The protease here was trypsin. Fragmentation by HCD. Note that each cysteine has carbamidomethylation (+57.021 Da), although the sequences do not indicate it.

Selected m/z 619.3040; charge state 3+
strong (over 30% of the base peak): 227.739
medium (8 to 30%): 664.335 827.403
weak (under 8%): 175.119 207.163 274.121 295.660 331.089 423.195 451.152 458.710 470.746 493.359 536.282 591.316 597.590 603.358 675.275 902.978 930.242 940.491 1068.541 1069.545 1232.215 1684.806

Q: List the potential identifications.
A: CITGDQLGALYQDFVR, high, 99%

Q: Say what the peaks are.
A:
827.403: y6
664.335: y5
175.119: y1
940.491: y7
536.282: y4
675.275: b6
1069.545: y9 iso1
274.121: b2
1068.541: y9
591.316: y10^2+
470.746: y7^2+

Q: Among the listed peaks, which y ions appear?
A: y1, y4, y5, y6, y7, y9 and y10.